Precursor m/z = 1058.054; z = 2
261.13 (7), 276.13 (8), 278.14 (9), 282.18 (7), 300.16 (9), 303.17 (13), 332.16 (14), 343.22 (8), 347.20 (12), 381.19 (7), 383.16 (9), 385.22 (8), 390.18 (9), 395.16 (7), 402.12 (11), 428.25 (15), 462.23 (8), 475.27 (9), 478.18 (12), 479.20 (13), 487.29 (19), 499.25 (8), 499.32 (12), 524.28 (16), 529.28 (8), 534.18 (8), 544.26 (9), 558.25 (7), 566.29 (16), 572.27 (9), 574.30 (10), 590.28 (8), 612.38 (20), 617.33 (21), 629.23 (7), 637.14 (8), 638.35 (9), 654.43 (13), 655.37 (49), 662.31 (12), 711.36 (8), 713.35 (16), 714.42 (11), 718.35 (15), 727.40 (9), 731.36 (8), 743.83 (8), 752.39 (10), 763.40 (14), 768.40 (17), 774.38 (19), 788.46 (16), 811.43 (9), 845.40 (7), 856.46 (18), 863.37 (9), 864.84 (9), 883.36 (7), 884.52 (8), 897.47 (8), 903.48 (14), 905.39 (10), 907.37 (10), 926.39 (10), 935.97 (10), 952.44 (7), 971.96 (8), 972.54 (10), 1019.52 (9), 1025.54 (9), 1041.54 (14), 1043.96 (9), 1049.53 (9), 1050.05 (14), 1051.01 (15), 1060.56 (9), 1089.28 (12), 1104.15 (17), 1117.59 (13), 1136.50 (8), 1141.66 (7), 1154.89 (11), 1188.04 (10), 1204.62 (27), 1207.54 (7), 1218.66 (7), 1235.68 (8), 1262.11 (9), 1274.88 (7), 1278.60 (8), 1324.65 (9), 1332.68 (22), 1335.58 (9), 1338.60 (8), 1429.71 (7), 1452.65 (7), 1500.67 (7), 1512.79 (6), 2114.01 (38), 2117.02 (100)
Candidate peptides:
- NLISNLQQSVDDTSLAIQR [99%]
Modified residues: none | Calculated monoisotopic mass: 2114.0968 Da | Explained intensity: 19% | Protein: Collectin-12 (Colec12, Q8K4Q8) | Residues: 218-236 | Protein's organism: Mus musculus | Order not fixed by the main ion series: N1-S4, N5-L6, V10-D11, T13-L15, A16-I17, Q18-R19
Fragment assignments:
303.17 y2
428.25 b4
487.29 y4
524.28 b5-H2O
638.35 b6-NH3
655.37 b6
788.46 y7
903.48 y8
935.97 y17-NH3^2+
1049.53 parent-NH3^2+
1117.59 y10
1204.62 y11
1332.68 y12

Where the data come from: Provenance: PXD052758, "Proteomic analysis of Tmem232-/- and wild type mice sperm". The sample analysed here came from Mus musculus. The proteins underwent trypsin digestion. Instrument = timsTOF Pro. Processing: isotope clusters collapsed and converted to charge 1; other peaks left as measured.